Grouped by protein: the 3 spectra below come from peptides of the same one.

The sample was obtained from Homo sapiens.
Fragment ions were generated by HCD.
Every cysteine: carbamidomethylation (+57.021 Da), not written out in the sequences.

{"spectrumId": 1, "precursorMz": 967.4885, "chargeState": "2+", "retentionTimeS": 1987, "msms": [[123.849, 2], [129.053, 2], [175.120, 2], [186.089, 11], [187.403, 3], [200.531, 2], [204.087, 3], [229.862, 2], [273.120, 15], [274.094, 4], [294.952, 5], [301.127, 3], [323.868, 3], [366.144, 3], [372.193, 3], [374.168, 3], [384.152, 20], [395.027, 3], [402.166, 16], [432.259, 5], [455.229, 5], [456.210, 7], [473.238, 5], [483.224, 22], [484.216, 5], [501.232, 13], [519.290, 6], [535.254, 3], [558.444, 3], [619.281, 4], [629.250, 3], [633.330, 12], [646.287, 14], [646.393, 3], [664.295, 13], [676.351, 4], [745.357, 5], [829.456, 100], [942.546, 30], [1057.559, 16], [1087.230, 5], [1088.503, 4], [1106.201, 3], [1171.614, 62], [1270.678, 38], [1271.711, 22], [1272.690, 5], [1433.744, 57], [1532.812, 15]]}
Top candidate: ESGQVYVNDLPVNSGVTR [99%]
Assignments: 175.120 (y1), 186.089 (int GQ), 273.120 (int SGQ), 374.168 (a4), 384.152 (b4-H2O), 402.166 (b4), 432.259 (y4), 455.229 (int PVNSG), 473.238 (a5), 483.224 (b5-H2O), 501.232 (b5), 519.290 (y5), 633.330 (y6), 646.287 (b6-H2O), 664.295 (b6), 745.357 (b7-H2O), 829.456 (y8), 942.546 (y9), 1057.559 (y10), 1088.503 (b10-NH3), 1171.614 (y11), 1270.678 (y12), 1433.744 (y13), 1532.812 (y14)

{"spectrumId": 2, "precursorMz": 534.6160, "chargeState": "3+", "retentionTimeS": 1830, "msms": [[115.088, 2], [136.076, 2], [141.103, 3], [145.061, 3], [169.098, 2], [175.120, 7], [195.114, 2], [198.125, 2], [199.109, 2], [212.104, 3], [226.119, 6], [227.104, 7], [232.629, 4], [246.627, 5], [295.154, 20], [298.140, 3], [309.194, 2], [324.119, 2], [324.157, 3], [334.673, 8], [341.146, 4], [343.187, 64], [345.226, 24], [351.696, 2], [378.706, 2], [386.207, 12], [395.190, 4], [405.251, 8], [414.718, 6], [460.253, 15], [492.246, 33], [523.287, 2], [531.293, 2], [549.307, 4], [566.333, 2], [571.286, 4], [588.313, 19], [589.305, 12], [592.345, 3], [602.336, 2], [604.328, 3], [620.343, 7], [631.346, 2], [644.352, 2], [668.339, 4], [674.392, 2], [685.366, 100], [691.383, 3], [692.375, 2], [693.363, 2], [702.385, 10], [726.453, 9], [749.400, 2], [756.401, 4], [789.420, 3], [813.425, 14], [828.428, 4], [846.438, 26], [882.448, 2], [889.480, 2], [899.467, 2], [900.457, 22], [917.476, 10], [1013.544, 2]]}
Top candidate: APEPPPLSGAPQDGIR [95%]
Assignments: 141.103 (a2), 145.061 (int SG), 169.098 (b2), 175.120 (y1), 195.114 (int PP), 198.125 (int PQ-CO), 199.109 (int PE-CO), 226.119 (int PQ), 227.104 (int PE), 298.140 (b3), 324.157 (int PEP), 334.673 (y6-NH3 2+), 341.146 (int PQD), 343.187 (y6 2+), 345.226 (y3), 378.706 (y7 2+), 395.190 (b4), 405.251 (int PPPL), 460.253 (y4), 492.246 (b5), 523.287 (int PPLSGA), 549.307 (int PPPLSG), 571.286 (b6-H2O), 588.313 (y5), 589.305 (b6), 604.328 (y12 2+), 631.346 (int PEPPPL), 668.339 (y6-NH3), 674.392 (a7), 685.366 (y6), 702.385 (b7), 756.401 (y7), 789.420 (b8), 813.425 (y8), 828.428 (b9-H2O), 846.438 (b9), 882.448 (y9-H2O), 889.480 (a10), 899.467 (b10-H2O), 900.457 (y9), 917.476 (b10), 1013.544 (y10)

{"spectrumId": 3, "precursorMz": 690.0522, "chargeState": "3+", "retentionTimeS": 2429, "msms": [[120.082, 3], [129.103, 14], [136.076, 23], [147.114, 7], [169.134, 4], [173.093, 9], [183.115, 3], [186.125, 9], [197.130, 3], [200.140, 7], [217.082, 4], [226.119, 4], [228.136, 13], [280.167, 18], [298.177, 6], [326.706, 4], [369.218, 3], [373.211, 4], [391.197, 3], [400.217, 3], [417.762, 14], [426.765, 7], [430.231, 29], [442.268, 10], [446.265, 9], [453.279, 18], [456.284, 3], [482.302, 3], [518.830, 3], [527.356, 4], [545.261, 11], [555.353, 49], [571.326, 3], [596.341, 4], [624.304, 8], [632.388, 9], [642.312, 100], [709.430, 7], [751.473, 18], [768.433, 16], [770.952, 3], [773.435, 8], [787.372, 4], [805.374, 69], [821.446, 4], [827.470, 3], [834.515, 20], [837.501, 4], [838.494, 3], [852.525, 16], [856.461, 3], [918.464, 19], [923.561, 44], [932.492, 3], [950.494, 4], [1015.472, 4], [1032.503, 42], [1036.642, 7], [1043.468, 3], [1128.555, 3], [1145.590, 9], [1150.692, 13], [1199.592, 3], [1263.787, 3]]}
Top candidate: KVDVIPVTAINLYPDGPEK [99%]
Assignments: 129.103 (y1-H2O), 136.076 (imm Y), 147.114 (y1), 169.134 (int PV-CO), 173.093 (int TA), 197.130 (int PV), 200.140 (int IN-CO), 228.136 (int IN), 280.167 (int PVT-H2O), 298.177 (int PVT), 326.706 (b6 2+), 369.218 (int PVTA), 373.211 (y3), 391.197 (int NLY), 417.762 (b8-H2O 2+), 426.765 (b8 2+), 430.231 (y4), 442.268 (b4), 453.279 (b9-H2O 2+), 482.302 (int PVTAI), 518.830 (b10 2+), 527.356 (a5), 545.261 (y5), 555.353 (b5), 596.341 (int PVTAIN), 624.304 (y6-H2O), 632.388 (b12 2+), 642.312 (y6), 751.473 (b7), 787.372 (y7-H2O), 805.374 (y7), 834.515 (b8-H2O), 852.525 (b8), 918.464 (y8), 923.561 (b9), 1015.472 (y9-NH3), 1032.503 (y9), 1036.642 (b10), 1128.555 (y10-NH3), 1145.590 (y10), 1150.692 (b11), 1199.592 (y11-NH3), 1263.787 (b12)

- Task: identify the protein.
  Glycoprotein integral membrane protein 1 (GINM1, Q9NU53).

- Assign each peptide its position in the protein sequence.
  APEPPPLSGAPQDGIR (29-44), ESGQVYVNDLPVNSGVTR (68-85), KVDVIPVTAINLYPDGPEK (301-319).

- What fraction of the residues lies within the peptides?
  Coverage: 53 of 330 residues, 16%.